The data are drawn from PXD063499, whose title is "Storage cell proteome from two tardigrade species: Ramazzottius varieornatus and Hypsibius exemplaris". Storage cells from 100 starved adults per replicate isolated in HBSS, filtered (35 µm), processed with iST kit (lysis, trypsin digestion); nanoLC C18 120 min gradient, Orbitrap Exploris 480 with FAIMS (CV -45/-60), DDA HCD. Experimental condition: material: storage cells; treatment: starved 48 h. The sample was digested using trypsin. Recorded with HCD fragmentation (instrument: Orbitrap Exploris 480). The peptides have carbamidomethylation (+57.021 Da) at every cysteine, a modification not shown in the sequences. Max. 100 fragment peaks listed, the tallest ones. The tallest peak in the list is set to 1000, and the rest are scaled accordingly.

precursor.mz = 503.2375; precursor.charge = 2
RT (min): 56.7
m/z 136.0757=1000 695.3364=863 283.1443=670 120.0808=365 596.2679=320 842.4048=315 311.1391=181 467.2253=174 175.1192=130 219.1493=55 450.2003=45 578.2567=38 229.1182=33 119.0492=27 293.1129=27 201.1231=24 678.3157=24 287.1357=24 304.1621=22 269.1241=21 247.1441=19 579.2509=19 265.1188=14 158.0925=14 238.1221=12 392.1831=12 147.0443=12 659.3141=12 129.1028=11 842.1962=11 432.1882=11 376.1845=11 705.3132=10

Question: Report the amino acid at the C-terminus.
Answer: Residue: arginine (R).

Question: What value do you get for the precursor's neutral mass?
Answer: A neutral mass of 1004.460 Da follows from (m/z − 1.00728) × 2.

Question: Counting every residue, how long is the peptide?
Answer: Its length is 7 residues.

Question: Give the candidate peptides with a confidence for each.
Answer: YFVEYER (99%)

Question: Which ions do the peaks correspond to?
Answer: y1 (175.1192), y2 (304.1621), y3 (467.2253), y4 (596.2679), y5 (695.3364), y6 (842.4048), b2 (311.1391), y1-NH3 (158.0925), y2-NH3 (287.1357), y3-NH3 (450.2003), y4-H2O (578.2567), y5-NH3 (678.3157), a2 (283.1443), int(VE-CO) (201.1231), int(FV-CO) (219.1493), int(VE) (229.1182), int(FV) (247.1441), int(EY-CO) (265.1188), int(EY) (293.1129), int(FVE) (376.1845), int(VEY) (392.1831), F immonium (120.0808), Y immonium (136.0757)